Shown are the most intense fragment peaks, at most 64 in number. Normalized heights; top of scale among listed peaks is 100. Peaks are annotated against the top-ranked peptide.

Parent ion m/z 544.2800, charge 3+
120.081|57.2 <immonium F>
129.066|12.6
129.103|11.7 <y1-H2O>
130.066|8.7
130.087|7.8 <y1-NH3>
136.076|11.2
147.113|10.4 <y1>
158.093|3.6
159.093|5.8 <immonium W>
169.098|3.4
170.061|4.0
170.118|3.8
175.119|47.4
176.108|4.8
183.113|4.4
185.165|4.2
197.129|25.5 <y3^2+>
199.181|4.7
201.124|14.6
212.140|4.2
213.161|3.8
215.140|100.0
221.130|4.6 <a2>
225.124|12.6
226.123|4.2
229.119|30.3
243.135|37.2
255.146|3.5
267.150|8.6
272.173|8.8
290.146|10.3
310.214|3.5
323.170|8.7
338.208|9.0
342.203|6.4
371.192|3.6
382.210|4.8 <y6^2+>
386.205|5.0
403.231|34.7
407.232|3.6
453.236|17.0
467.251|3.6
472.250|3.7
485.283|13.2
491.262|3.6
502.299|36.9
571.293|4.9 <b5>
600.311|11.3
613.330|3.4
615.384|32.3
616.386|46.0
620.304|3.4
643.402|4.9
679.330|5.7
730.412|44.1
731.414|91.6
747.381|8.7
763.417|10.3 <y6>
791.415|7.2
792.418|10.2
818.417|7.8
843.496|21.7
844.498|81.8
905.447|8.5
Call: FTPPQPAEPWSFVK, fairly confident
PTMs: none; Formula: C80H111N17O20; Error: -0.6 ppm; Intensity explained: 14%; Bonds covered: 4 of 13; Precursor neutral mass: 1629.818 Da; Order not shown by the fragments: F1-Q5, P6-E8, P9-S11, F12-V13
Probably co-isolated: EIIDLVLDR, charge 2, m/z 543.31; its peaks: 175.119: y1, 243.135: b2, 290.146: y2, 403.231: y3, 502.299: y4, 615.384: y5, 730.412: y6, 843.496: y7

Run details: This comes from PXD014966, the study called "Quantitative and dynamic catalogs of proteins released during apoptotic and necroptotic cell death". The biological material was derived from Homo sapiens. Recorded for this sample: time: 7 h; method: label-free. Protein cleavage by trypsin. MS2 fragmentation method: HCD.